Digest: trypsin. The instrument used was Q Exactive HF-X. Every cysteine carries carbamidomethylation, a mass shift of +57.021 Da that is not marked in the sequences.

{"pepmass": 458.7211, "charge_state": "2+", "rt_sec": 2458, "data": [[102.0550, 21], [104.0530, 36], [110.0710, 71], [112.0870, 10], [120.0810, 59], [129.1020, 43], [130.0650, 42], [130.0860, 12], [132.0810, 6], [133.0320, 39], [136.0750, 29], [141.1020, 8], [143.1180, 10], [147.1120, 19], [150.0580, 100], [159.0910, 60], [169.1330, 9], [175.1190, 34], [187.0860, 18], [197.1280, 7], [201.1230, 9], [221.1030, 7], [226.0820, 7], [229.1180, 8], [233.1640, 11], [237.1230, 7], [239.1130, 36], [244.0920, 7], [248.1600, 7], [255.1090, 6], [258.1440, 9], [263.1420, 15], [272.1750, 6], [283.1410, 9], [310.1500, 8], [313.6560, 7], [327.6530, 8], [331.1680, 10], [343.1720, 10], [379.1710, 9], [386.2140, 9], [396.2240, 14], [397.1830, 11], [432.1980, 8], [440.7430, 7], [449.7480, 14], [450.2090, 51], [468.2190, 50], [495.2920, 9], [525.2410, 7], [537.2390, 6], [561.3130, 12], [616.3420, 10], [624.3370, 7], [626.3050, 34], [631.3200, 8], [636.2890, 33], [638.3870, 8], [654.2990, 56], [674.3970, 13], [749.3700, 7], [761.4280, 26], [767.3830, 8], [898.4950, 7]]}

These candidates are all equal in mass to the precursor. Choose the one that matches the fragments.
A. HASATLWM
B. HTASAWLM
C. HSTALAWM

B, peptide HTASAWLM.

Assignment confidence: very high, 99%
Annotation:
  150.0580 y1
  263.1420 y2
  239.1130 b2
  310.1500 b3
  397.1830 b4
  468.2190 b5
  654.2990 b6
  327.6530 b6²⁺
  767.3830 b7
  221.1030 b2-H2O
  379.1710 b4-H2O
  636.2890 b6-H2O
  749.3700 b7-H2O
  626.3050 a6
  450.2090 parent-NH3²⁺
  104.0530 Imm-M
  110.0710 Imm-H
  159.0910 Imm-W